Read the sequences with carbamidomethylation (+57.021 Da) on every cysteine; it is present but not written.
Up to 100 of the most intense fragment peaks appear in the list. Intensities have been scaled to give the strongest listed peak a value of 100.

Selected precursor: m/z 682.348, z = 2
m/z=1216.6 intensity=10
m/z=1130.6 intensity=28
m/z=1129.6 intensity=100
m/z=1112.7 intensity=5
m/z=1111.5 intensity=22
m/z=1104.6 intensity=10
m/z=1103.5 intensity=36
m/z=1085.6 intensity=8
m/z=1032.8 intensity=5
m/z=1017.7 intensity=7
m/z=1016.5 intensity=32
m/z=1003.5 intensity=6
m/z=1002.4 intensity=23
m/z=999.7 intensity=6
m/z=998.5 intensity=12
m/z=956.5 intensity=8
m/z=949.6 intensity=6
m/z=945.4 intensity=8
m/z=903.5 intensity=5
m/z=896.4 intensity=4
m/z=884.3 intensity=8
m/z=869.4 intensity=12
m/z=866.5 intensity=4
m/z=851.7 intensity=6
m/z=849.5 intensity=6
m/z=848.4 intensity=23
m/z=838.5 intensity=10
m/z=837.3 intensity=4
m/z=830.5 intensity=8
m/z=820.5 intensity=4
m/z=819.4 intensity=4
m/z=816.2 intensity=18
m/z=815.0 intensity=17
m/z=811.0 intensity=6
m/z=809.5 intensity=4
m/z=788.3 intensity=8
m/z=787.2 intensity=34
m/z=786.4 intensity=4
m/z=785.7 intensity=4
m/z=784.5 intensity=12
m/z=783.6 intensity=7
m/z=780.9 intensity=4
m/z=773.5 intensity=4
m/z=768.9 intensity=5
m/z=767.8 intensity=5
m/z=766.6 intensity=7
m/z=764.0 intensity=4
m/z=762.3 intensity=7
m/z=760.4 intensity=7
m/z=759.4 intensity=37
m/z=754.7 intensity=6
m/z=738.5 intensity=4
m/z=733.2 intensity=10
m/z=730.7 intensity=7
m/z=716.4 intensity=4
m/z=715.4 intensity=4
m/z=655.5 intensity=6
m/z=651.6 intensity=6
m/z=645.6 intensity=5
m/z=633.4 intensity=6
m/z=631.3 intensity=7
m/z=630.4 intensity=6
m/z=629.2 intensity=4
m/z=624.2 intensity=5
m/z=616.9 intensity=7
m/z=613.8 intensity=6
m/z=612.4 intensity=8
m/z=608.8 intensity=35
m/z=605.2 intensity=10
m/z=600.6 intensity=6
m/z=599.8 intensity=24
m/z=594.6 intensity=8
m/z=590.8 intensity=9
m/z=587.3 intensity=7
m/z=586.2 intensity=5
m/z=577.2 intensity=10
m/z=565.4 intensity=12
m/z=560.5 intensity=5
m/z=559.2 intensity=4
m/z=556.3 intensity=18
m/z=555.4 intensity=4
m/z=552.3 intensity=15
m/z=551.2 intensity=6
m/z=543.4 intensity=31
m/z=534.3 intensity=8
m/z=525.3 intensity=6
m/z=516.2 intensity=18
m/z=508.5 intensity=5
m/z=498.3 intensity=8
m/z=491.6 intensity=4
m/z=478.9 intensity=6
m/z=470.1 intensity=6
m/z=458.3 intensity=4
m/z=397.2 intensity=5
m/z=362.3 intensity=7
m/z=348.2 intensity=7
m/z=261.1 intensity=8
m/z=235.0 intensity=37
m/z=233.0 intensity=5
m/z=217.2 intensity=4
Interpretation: LFTGWKDPALSE
Probability: 0.99
PTMs: none
Monoisotopic mass: 1362.6820 Da
Intensity explained: 53%
Bond coverage: 8 of 11
Taxon: Schizosaccharomyces pombe
Observed mass: 1362.681 Da
Residues the ladder does not order: L1-F2, G4-W5, P8-A9
Fragment matches:
- 235.0: y2
- 261.1: b2
- 348.2: y3
- 516.2: y5
- 543.4: y10-H2O^2
- 552.3: y10^2
- 565.4: b10^2
- 577.2: a5
- 587.3: b5-H2O
- 605.2: b5
- 608.8: b11^2
- 631.3: y6
- 716.4: b6-NH3
- 759.4: y7
- 760.4: y7+i
- 848.4: b7
- 849.5: b7+i
- 945.4: y8 or b8
- 998.5: b9-H2O
- 999.7: b9-H2O+i
- 1002.4: y9
- 1003.5: y9+i
- 1016.5: b9
- 1103.5: y10
- 1104.6: y10+i
- 1111.5: b10-H2O
- 1129.6: b10
- 1130.6: b10+i
- 1216.6: b11

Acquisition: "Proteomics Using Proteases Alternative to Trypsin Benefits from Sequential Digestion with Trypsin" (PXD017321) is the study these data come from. The sample under study is from Schizosaccharomyces pombe OY26. Peptides were fragmented with CID and the spectra were recorded on LTQ Orbitrap Elite. Fragments were measured at unit resolution, so match them within 0.5 m/z.